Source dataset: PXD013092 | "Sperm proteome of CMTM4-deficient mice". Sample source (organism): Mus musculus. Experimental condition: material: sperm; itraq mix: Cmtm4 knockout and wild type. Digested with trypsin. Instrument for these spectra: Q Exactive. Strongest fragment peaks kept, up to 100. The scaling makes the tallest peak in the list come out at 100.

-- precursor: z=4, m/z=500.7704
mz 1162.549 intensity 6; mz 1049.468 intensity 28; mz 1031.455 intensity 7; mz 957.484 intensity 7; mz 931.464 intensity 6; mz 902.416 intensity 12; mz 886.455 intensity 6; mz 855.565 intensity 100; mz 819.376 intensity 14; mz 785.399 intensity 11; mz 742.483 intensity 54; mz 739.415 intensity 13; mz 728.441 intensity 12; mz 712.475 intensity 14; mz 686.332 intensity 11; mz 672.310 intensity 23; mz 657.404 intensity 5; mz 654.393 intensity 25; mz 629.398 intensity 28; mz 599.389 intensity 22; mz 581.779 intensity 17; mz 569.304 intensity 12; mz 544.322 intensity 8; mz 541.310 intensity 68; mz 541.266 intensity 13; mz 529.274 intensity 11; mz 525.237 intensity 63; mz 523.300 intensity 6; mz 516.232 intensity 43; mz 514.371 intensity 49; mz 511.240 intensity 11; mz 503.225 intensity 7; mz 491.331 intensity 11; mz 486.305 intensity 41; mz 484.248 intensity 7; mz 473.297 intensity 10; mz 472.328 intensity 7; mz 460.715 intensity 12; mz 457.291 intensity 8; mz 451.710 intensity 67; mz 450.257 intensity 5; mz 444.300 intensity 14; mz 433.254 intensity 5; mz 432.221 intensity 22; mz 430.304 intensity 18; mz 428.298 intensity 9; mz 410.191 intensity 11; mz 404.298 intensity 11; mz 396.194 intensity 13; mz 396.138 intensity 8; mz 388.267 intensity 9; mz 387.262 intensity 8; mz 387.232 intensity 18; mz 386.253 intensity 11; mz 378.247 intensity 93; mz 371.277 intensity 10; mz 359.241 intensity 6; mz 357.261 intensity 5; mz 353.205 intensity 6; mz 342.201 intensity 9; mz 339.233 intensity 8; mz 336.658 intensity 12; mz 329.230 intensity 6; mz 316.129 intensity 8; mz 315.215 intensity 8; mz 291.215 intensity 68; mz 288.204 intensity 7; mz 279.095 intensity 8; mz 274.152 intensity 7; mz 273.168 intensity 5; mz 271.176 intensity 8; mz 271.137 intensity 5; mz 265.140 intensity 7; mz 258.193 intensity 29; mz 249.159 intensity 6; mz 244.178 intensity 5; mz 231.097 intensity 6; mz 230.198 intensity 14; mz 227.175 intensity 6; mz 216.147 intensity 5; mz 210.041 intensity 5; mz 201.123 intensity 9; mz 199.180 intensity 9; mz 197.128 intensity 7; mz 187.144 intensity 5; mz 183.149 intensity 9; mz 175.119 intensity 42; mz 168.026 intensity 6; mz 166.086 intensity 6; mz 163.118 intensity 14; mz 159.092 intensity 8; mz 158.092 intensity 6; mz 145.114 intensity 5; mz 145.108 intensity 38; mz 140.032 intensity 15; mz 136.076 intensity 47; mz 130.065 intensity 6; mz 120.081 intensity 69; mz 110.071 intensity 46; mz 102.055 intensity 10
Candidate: [+144.1021]-AHMGMFTELAILYSK[+144.1021]
Confidence: 99%
Alternative assignments: none in contention
Modified residues: an iTRAQ 4-plex tag on the N-terminus and an iTRAQ 4-plex tag on K15; Chemical formula: C86[13C]6H146N20[15N]2O23S2; Monoisotopic mass: 1999.0515 Da; Mass error: +0.5 ppm; Matched intensity: 48%; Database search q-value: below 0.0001; Precursor neutral mass: 1999.052 Da
Fragment ions: y1 at 291.215; y2 at 378.247; y3 at 541.310; y4 at 654.393; b1 at 216.147; b2 at 353.205; b3 at 484.248; b4 at 541.266; b4^2 at 271.137; b5 at 672.310; b5^2 at 336.658; b6 at 819.376; b6^2 at 410.191; b7^2 at 460.715; b8 at 1049.468; b8^2 at 525.237; b9 at 1162.549; b9^2 at 581.779; y3-18 at 523.300; b7-18 at 902.416; b7-18^2 at 451.710; b8-18 at 1031.455; b8-18^2 at 516.232; int IL-28 at 199.180; int IL at 227.175; int TE at 231.097; immonium E at 102.055; immonium H at 110.071; immonium F at 120.081; immonium Y at 136.076; cleaved tag at 145.108